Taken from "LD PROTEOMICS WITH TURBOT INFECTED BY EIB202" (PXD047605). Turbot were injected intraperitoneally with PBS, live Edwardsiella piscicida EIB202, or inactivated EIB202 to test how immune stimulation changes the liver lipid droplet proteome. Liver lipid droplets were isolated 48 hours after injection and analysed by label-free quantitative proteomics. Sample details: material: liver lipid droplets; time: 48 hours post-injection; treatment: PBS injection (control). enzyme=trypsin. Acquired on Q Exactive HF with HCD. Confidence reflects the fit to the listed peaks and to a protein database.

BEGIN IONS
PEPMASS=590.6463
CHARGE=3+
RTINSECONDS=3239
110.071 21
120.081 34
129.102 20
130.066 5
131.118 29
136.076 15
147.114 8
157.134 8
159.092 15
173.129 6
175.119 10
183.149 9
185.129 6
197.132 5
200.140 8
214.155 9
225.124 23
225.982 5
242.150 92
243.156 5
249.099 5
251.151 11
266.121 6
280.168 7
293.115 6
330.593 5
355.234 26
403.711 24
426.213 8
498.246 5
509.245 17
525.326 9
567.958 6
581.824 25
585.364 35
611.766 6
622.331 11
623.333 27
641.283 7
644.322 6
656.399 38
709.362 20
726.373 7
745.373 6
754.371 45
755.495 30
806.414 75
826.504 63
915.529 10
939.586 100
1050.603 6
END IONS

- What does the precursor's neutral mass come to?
  1768.917 Da [(m/z − 1.00728) × 3].

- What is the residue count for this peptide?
  The peptide has 15 residues.

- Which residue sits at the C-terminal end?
  Arginine, symbol R.

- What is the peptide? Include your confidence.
  1) IHC(+57.02)VLMPIPSLGYNR 0.99

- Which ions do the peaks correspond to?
  imm H = 110.07 | imm Y = 136.08 | y1 = 175.12 | b2 = 251.15 | y7++ = 403.71 | b7++ = 426.21 | y4 = 509.25 | y5 = 622.33 | b5 = 623.33 | y6 = 709.36 | a6 = 726.37 | b6 = 754.37 | y7 = 806.41
Apparently also in the isolation window: LQLAVAPLVEK (2+), giving y1 = 147.11 | b2 = 242.15 | b3 = 355.23 | y5 = 585.36 | y6 = 656.40 | y8 = 826.50 | y9 = 939.59